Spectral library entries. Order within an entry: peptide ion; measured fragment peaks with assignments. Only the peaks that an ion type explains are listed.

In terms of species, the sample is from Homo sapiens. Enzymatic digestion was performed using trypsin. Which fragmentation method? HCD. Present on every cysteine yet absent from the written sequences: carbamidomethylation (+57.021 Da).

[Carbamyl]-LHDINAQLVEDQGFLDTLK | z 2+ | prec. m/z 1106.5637
147.113 243 y_1
253.091 214 internal-HD
294.156 364 b_2
361.243 240 y_3
366.176 385 internal-HDI
409.181 999 b_3
476.269 331 y_4
522.267 504 b_4
589.355 232 y_5
636.306 347 b_5
707.348 328 b_6
793.433 286 y_7
835.401 355 b_7
904.468 229 y_8-17
921.507 408 y_8
948.503 491 b_8
1028.519 694 y_18^2+
1036.522 340 y_9
1098.058 515 p-17^2+
1165.571 474 y_10
1264.646 541 y_11
1377.717 486 y_12
1488.757 237 y_13-17
1505.770 290 y_13
1576.823 474 y_14
1690.853 625 y_15
1918.968 256 y_17
How sure: confident, 99%

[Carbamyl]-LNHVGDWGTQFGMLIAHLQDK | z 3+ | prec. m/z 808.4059
120.081 477 imm(F)
129.102 428 a_1
130.086 301 y_1-17
147.113 320 y_1
159.092 339 imm(W)
262.140 254 y_2
276.134 377 internal-QF
322.188 348 internal-IAH
380.204 229 a_3
408.199 999 b_3
503.282 470 y_4
507.266 356 b_4
640.343 593 y_5
679.315 651 b_6
711.379 813 y_6
824.464 452 y_7
922.418 321 b_8
937.545 391 y_8
1005.451 225 b_9-18
1125.608 535 y_10
How sure: confident, 99%